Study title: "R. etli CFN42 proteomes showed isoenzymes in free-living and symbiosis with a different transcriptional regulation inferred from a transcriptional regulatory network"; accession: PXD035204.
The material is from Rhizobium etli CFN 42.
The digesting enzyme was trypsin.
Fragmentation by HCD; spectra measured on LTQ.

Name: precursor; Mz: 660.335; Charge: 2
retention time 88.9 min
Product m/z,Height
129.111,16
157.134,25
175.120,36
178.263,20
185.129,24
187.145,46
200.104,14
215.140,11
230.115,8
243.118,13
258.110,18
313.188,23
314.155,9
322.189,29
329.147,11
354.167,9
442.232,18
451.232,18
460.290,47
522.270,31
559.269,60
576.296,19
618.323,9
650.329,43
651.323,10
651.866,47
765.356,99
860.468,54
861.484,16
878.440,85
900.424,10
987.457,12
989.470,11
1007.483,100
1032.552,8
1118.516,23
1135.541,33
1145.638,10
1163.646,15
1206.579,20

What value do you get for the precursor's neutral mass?
Using (m/z − 1.00728) × 2, the mass is 1318.655 Da.

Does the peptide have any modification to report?
None.

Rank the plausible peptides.
LAQELDQAEFR (near certain)

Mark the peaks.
{"y1": 175.120, "y2": 322.189, "y3": 451.232, "y4": 522.270, "y5": 650.329, "y6": 765.356, "y7": 878.440, "y8": 1007.483, "y9": 1135.541, "y10": 1206.579, "b2": 185.129, "b3": 313.188, "b4": 442.232, "y8-H2O": 989.470, "y9-NH3": 1118.516, "y9-H2O++": 559.269, "a2": 157.134, "int. AQ": 200.104, "int. QE-CO": 230.115, "int. QE": 258.110, "int. AQE": 329.147}

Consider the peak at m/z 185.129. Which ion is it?
m/z 185.129 corresponds to b2, i.e. the first 2 residues (LA), charge 1+.

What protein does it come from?
Hypothetical conserved protein (RHE_CH03494, Q2K4I6), residues 53 to 63.

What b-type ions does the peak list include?
b2, b3 and b4.

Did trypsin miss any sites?
There are none.